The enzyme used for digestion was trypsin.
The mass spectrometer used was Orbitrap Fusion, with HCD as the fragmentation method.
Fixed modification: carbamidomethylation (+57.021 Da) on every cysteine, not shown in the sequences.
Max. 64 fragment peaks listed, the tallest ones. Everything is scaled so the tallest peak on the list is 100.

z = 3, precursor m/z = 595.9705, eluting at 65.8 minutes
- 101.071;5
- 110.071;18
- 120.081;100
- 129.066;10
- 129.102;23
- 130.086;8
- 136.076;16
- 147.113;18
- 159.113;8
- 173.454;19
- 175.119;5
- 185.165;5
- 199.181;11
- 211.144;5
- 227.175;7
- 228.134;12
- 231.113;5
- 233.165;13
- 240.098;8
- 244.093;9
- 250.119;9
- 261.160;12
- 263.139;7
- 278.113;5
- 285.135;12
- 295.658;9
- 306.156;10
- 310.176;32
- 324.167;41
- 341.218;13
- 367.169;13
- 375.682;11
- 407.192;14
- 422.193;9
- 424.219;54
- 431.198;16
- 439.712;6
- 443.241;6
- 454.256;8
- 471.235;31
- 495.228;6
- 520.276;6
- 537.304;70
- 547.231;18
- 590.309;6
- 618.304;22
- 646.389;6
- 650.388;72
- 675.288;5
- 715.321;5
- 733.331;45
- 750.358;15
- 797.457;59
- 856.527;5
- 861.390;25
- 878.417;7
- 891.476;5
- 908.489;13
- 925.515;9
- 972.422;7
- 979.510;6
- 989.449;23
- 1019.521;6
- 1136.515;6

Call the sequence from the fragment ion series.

At charge 3+, a precursor m/z of 595.9705 gives a neutral mass of 1784.890 Da.

y series, read from the C-terminus, beginning at water plus a proton (19.018):
y1 147.113: +128.095 = K
y2 310.176: +163.063 = Y
y3 424.219: +114.043 = N
y4 537.304: +113.085 = L/I
y5 650.388: +113.084 = L/I
y6 797.457: +147.069 = F
y7 925.515: +128.058 = Q
From the last y ion up to MH+: 860.38 = a stretch that the mass alone does not identify

b series | from N-terminus | start H+ (1.007):
b? 324.167: +323.160 = a stretch that the mass alone does not identify
b? 471.235: +147.068 = F
b? 618.304: +147.069 = F
b? 733.331: +115.027 = D
b? 861.390: +128.059 = Q
b? 989.449: +128.059 = Q
b? 1136.515: +147.066 = F

What the steps support is (323.160 Da)FFDQQFLLNYK; they leave the rest open. I and L are not distinguished.

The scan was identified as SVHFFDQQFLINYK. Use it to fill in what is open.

SVH accounts for the 323.160 gap (calc. 323.159).
Total: 1784.889 Da calculated, 1784.890 Da from the precursor.

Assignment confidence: near certain
Assigned peaks: 147.11 -> y1 +K; 310.18 -> y2 +Y; 424.22 -> y3 +N; 537.30 -> y4 +I; 650.39 -> y5 +L; 797.46 -> y6 +F; 925.52 -> y7 +Q; 324.17 -> b3 +SVH; 471.24 -> b4 +F; 618.30 -> b5 +F; 733.33 -> b6 +D; 367.17 -> b6^2; 861.39 -> b7 +Q; 431.20 -> b7^2; 989.45 -> b8 +Q; 495.23 -> b8^2; 1136.52 -> b9 +F; 129.10 -> y1-H2O; 130.09 -> y1-NH3; 407.19 -> y3-NH3; 520.28 -> y4-NH3; 908.49 -> y7-NH3; 306.16 -> b3-H2O; 715.32 -> b6-H2O; 422.19 -> b7-H2O^2; 972.42 -> b8-NH3; 159.11 -> a2; 443.24 -> a4; 590.31 -> a5; 199.18 -> internal LI-CO; 227.18 -> internal LI; 228.13 -> internal IN; 233.17 -> internal FL-CO; 244.09 -> internal DQ; 250.12 -> internal NY-CO; 261.16 -> internal FL; 278.11 -> internal NY; 285.14 -> internal HF; 341.22 -> internal LIN; 547.23 -> internal HFFD; 101.07 -> imm Q; 110.07 -> imm H; 120.08 -> imm F; 136.08 -> imm Y